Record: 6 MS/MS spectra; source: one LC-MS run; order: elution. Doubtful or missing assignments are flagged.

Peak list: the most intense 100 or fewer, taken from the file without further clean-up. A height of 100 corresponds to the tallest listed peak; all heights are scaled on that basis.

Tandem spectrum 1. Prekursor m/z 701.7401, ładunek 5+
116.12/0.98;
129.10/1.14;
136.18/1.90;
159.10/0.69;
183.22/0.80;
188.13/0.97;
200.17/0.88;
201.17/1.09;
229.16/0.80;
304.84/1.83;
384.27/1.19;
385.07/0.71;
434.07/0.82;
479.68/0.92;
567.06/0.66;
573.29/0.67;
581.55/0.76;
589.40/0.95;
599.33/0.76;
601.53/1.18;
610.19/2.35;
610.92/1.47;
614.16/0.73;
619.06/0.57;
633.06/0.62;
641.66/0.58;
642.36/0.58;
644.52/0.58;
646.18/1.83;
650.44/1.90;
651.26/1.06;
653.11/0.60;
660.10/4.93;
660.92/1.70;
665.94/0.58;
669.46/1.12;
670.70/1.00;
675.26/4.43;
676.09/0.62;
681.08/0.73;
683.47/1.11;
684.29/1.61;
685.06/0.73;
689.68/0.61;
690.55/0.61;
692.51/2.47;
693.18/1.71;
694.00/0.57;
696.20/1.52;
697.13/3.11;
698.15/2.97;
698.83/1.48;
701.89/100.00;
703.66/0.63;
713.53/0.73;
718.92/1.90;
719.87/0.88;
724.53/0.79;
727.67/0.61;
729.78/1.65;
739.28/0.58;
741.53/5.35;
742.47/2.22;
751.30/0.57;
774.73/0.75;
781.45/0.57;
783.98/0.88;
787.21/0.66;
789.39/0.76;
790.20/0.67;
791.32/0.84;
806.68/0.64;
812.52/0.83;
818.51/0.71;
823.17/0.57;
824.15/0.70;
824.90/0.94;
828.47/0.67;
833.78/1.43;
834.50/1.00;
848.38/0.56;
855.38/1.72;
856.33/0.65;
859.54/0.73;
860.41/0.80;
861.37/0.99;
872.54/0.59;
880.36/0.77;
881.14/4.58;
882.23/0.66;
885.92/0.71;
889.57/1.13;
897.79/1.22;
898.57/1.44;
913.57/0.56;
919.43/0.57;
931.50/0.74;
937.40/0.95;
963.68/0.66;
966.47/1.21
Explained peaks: 304.84 y4^2, 650.44 y10^2, 718.92 y11^2 +H, 963.68 y15^2, 675.26 y16^3 +P, 610.19 b10^2, 660.10 b11^2 +V, 741.53 b12^2 +Y, 855.38 b14^2 +PM, 919.43 b15^2 +Q, 129.10 a1, 136.18 imm Y
Sequence: RLRPEDSFMSVYPMQTEHHQTPLDYNRR as its M+1 isotope - medium, 70%
Observed mass: 3503.664 Da (M+1 peak)

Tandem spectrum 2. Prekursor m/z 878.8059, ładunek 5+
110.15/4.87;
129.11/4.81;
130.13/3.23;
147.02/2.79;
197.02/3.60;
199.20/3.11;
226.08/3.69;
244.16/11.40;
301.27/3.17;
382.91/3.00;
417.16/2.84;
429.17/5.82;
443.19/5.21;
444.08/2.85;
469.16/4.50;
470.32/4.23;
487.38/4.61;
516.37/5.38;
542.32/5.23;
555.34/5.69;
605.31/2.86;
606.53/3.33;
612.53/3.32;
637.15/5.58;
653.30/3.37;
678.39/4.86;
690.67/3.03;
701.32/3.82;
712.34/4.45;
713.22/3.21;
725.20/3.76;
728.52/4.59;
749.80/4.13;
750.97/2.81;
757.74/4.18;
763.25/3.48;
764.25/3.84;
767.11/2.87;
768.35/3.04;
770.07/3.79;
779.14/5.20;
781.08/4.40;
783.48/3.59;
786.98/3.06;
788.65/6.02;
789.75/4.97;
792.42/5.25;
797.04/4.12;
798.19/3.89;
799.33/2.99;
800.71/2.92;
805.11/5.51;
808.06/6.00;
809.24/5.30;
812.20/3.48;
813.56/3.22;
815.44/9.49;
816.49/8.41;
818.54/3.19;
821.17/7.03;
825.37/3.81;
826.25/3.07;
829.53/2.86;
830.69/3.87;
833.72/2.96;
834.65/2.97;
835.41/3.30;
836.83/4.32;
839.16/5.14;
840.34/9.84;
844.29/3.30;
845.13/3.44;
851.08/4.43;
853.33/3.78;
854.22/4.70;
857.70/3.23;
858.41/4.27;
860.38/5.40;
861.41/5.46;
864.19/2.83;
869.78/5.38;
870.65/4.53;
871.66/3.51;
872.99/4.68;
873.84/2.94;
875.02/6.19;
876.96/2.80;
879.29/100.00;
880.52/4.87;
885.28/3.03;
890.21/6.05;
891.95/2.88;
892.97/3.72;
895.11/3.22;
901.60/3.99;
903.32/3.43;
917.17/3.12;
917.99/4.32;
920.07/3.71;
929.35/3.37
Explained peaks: 147.02 y1 +K, 244.16 y2 +P, 429.17 y4 +GQ, 542.32 y5 +L, 728.52 y6 +W, 815.44 y7 +S, 903.32 b8, 516.37 b9^2 +Q, 701.32 b12^2 +IQE, 129.11 y1-H2O, 885.28 b8-H2O, 875.02 precursor-H2O^5, 110.15 imm H
Sequence: ENSRPM[Oxidation]GDQIQEPESEHGSEPDFLHNPQMQISWLGQPK as its M+1 isotope - fairly high, 85%
Molecular formula: C187H282N54O65S2
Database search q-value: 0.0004
Observed mass: 4388.993 Da (M+1 peak)

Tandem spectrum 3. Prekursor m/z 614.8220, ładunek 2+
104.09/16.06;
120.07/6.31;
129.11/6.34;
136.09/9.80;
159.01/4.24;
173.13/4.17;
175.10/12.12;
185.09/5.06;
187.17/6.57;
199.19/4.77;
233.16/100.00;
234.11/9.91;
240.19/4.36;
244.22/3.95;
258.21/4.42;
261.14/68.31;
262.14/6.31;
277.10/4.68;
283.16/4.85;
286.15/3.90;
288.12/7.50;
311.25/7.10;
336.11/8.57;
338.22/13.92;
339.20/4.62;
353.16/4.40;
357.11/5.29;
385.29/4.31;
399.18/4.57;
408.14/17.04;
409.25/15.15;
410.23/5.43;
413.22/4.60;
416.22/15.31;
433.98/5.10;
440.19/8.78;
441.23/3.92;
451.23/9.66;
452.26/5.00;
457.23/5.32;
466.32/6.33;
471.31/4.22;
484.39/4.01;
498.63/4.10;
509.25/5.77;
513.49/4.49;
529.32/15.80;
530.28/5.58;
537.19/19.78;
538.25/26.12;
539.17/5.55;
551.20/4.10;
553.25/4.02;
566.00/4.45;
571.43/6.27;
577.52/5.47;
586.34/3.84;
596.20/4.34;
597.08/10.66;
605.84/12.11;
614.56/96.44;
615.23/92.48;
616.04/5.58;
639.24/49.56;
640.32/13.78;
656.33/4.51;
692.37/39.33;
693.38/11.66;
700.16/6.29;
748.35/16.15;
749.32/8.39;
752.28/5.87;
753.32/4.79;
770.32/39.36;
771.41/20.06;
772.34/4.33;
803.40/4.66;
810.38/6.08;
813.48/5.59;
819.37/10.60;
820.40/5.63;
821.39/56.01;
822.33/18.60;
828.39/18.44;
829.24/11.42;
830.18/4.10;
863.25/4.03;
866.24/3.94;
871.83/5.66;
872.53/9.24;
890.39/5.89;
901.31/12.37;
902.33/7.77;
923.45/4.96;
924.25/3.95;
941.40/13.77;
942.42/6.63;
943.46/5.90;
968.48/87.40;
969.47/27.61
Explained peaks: 175.10 y1 +R, 288.12 y2 +I, 416.22 y3 +Q, 529.32 y4 +L, 692.37 y5 +Y, 821.39 y6 +E, 968.48 y7 +F, 261.14 b2 +PY, 408.14 b3 +F, 537.19 b4 +E, 700.16 b5 +Y, 813.48 b6 +L, 941.40 b7 +Q, 399.18 y3-NH3, 803.40 y6-H2O, 923.45 b7-H2O, 233.16 a2, 605.84 precursor-H2O^2, 120.07 imm F, 136.09 imm Y, 530.28 y4+i, 693.38 y5+i, 822.33 y6+i, 942.42 b7+i, 969.47 y7+i
Sequence: PYFEYLQIR - high, 99%
Molecular formula: C60H85N13O15
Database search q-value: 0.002
Observed mass: 1227.629 Da
Cleavage: one end was not made by the enzyme

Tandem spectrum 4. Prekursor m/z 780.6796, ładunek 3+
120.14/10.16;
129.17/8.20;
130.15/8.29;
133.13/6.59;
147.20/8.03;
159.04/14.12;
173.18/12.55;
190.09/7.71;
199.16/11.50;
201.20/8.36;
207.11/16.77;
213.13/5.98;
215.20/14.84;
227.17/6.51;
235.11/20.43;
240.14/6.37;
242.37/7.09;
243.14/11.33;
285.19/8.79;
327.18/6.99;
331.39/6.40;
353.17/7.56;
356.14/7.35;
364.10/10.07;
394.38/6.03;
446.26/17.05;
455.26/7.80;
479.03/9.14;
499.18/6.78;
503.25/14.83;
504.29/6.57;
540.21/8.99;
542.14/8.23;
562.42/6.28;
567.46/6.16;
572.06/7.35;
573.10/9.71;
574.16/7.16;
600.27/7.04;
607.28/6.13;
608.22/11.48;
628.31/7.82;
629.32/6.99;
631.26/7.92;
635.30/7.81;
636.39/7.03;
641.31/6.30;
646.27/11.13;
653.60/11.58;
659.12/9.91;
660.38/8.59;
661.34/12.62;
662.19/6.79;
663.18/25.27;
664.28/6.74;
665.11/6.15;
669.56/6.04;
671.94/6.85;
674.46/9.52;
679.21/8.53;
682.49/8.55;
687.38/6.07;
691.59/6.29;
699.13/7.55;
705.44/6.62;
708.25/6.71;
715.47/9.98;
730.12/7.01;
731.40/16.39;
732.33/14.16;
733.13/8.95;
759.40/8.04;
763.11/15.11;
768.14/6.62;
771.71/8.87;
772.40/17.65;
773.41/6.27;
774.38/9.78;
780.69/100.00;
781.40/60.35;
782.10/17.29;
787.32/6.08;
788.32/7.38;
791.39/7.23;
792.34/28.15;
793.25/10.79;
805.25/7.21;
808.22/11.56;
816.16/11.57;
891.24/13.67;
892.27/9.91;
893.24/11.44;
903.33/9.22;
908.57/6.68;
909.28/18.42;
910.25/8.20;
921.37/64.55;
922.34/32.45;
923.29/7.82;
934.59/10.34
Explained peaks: 446.26 y4, 503.25 y5 +G, 663.18 y6 +C[Carbamidomethyl], 792.34 y7 +E, 921.37 y8 +E, 631.26 y11^2 +NLI, 235.11 b2 +M[Dioxidation]A, 364.10 b3 +E, 479.03 b4 +D, 608.22 b5 +E, 679.21 b6 +A, 808.22 b7 +E, 909.28 b8 +T, 540.21 b10^2 +IG, 646.27 y6-NH3, 903.33 y8-H2O, 891.24 b8-H2O, 504.29 y5+i, 664.28 y6+i, 793.25 y7+i, 892.27 b8-H2O+i, 910.25 b8+i, 922.34 y8+i
Sequence: M[Dioxidation]AEDEAETIGNLIEEC[Carbamidomethyl]GGLEK - fairly high, 90%
Molecular formula: C94H154N24O41S2
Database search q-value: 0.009
Observed mass: 2339.017 Da

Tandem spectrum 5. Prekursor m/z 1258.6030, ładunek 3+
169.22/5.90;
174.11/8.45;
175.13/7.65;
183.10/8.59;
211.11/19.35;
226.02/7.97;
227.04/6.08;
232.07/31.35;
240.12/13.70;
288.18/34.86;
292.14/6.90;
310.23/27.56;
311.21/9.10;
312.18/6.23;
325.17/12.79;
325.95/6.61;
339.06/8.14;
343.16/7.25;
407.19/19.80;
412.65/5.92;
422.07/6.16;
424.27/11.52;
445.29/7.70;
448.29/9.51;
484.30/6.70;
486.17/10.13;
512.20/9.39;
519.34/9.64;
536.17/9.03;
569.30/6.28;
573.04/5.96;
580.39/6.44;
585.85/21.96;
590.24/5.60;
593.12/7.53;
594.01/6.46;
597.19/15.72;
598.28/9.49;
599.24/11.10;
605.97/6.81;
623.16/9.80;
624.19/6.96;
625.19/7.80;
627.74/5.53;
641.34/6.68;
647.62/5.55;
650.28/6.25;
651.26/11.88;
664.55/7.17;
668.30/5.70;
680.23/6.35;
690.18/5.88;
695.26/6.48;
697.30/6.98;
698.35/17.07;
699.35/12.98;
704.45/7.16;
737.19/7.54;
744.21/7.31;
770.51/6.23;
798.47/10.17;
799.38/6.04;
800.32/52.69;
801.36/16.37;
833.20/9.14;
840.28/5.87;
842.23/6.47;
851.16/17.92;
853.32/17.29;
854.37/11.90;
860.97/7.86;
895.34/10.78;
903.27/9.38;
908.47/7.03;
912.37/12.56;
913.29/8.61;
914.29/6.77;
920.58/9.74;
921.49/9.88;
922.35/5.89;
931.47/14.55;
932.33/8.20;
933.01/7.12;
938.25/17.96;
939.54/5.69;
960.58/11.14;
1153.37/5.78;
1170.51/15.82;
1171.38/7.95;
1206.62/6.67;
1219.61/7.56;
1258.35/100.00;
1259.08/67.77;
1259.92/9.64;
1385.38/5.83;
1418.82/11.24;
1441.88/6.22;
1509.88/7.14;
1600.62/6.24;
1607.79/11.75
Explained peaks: 232.07 y2 +GR, 174.11 y3^2 +D, 590.24 y6 +TAA, 800.32 y8 +PI, 931.47 y9 +M, 1170.51 y12 +PAA, 585.85 y12^2, 407.19 b3 +YDQ, 593.12 b4 +W, 851.16 b6 +EE, 938.25 b7 +S, 833.20 b6-H2O, 801.36 y8+i, 932.33 y9+i, 1171.38 y12+i
Sequence: YDQWEESPPLSANAFNPLNASASLPAAMPITAADGR as its M+1 isotope - fairly high, 85%
Molecular formula: C166H250N44O55S
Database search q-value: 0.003
Observed mass: 3772.787 Da (M+1 peak)

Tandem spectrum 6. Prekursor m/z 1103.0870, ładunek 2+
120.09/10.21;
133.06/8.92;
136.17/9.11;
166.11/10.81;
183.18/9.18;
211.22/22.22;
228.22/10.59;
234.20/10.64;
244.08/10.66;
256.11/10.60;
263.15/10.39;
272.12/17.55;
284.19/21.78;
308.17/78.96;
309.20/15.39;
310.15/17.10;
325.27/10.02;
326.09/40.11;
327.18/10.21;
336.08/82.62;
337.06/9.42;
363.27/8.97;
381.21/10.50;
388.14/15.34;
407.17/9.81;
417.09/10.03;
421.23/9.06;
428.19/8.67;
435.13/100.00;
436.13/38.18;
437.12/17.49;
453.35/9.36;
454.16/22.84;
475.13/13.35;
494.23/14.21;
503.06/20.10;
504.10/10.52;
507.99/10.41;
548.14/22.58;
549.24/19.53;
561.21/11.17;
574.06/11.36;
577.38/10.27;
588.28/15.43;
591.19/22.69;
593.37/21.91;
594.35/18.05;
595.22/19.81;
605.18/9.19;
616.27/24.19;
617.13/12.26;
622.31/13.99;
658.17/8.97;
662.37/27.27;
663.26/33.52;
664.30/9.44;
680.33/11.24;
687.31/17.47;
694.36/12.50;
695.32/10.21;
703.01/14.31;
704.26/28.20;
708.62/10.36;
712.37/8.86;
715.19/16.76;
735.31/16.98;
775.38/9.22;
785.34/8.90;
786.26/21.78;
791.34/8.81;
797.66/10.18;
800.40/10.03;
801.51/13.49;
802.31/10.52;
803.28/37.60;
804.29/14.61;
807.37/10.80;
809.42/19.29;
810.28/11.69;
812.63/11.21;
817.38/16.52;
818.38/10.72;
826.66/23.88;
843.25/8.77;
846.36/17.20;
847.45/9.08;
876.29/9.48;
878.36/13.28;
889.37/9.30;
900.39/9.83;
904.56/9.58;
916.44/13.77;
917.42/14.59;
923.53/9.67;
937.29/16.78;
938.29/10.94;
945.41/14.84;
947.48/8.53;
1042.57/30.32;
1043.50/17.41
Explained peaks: 234.20 y2 +SK, 381.21 y3 +F, 494.23 y4 +L, 622.31 y5 +Q, 735.31 y6 +L, 1042.57 y9 +PPL, 336.08 b2 +[Carbamidomethyl]-DY, 435.13 b3 +V, 548.14 b4 +L, 663.26 b5 +D, 937.29 b7 +C[Carbamidomethyl]N, 417.09 b3-H2O, 308.17 a2, 407.17 a3, 120.09 imm F, 136.17 imm Y, 436.13 b3+i, 664.30 b5+i, 938.29 b7+i, 1043.50 y9+i
Sequence: [Carbamidomethyl]-DYVLDC[Carbamidomethyl]NILPPLLQLFSK - medium, 75%
Observed mass: 2204.159 Da

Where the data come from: The protease used was trypsin. MS2 fragmentation method: HCD. MS2 resolution: low (0.5 m/z tolerance).